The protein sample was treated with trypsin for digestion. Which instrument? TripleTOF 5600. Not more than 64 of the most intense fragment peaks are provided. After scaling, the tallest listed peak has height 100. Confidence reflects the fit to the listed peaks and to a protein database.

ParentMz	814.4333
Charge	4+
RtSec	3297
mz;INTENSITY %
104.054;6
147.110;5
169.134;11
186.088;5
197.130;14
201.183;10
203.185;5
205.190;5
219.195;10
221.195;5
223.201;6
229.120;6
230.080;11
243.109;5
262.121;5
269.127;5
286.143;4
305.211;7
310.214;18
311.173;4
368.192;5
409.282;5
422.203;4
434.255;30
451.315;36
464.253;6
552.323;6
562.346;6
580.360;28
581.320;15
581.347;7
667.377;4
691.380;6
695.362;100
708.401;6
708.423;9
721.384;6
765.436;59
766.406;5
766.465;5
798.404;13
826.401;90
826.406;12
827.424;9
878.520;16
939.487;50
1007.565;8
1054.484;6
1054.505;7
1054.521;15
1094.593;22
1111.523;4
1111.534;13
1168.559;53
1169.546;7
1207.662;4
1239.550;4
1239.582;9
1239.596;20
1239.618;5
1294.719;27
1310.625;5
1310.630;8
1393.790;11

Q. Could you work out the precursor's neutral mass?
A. The calculation (m/z − 1.00728) × 4 returns 3253.704 Da.

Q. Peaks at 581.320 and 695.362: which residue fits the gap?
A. Subtraction gives 114.042, which matches the residue mass of asparagine (N) (114.043).

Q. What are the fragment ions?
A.
mz,ion
451.32,y1
580.36,y2
708.42,y3
765.44,y4
878.52,y5
1007.57,y6
1094.59,y7
1207.66,y8
1294.72,y9
1393.79,y10
434.26,b1
581.32,b2
695.36,b3
826.41,b4
939.49,b5
1054.52,b6
1111.53,b7
1168.56,b8
1239.60,b9
1310.63,b10
562.35,y2-H2O
691.38,y3-NH3
667.38,a3
798.40,a4
169.13,PV-CO internal
186.09,GQ internal
197.13,PV internal
229.12,ID internal
243.11,AGN internal
310.21,PVL internal
311.17,NPV internal
368.19,GNPV internal
409.28,PVLV internal
104.05,imm. M
305.21,intact tag

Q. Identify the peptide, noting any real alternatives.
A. [+304.2054]-EFNMIDGGAAAGNPVLVSLSELGQEK[+304.2054]
Confidence in the match: 0.99
Competing matches: n/a

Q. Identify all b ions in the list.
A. b1, b2, b3, b4, b5, b6, b7, b8, b9 and b10.

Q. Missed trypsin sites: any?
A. It has none.

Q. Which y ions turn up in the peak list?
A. y1, y2, y3, y4, y5, y6, y7, y8, y9 and y10.

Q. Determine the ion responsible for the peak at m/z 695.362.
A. m/z 695.362 is labelled b3, which refers to the first 3 residues (EFN), charge 1+.